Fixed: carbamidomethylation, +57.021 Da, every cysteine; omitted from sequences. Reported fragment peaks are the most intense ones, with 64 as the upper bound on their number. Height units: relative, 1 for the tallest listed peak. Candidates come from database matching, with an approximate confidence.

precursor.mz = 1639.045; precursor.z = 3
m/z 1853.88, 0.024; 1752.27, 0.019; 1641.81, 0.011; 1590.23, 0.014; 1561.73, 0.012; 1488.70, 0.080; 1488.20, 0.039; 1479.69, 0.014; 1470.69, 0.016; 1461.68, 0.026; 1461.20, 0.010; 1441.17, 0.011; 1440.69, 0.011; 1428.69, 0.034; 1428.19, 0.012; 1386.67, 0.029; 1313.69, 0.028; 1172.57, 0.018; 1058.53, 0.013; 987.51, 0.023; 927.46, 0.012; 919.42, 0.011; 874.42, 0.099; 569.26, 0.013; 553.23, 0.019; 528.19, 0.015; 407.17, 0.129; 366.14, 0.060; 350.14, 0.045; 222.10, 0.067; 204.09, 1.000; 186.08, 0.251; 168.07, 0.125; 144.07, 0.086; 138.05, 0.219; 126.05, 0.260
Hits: {"NISDGFDGIPDNVDAALALPAHSYSGR with an N-glycan of about 2143 Da, composition not settled": "90%"}
Neutral mass: 4914.113 Da
Matched peaks:
m/z 1853.88, 0.024 = y_18; 1752.27, 0.019 = none; 1641.81, 0.011 = y_16; 1590.23, 0.014 = none; 1561.73, 0.012 = none; 1488.70, 0.080 = Y1(2+) iso1; 1488.20, 0.039 = Y1(2+); 1479.69, 0.014 = none; 1470.69, 0.016 = none; 1461.68, 0.026 = none; 1461.20, 0.010 = none; 1441.17, 0.011 = none; 1440.69, 0.011 = none; 1428.69, 0.034 = none; 1428.19, 0.012 = none; 1386.67, 0.029 = Y0(2+); 1313.69, 0.028 = y_13; 1172.57, 0.018 = none; 1058.53, 0.013 = y_10; 987.51, 0.023 = y_9; 927.46, 0.012 = y_18(2+); 919.42, 0.011 = b_9; 874.42, 0.099 = y_8; 569.26, 0.013 = y_5; 553.23, 0.019 = none; 528.19, 0.015 = ox Hex2HexNAc; 407.17, 0.129 = none; 366.14, 0.060 = ox HexHexNAc; 350.14, 0.045 = none; 222.10, 0.067 = none; 204.09, 1.000 = ox HexNAc; 186.08, 0.251 = ox HexNAc-H2O; 168.07, 0.125 = ox HexNAc-2H2O; 144.07, 0.086 = ox HexNAc fragment; 138.05, 0.219 = ox HexNAc fragment; 126.05, 0.260 = none

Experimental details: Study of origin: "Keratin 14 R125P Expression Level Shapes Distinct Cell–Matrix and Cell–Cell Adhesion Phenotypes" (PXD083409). The sample is from Homo sapiens. Recorded for this sample: material: integrin adhesion complexes from keratinocytes; time: 72 h culture; extract: DTBP-crosslinked integrin adhesion complex isolation, in-gel trypsin digestion. The protease used was trypsin. Measured on Q Exactive HF.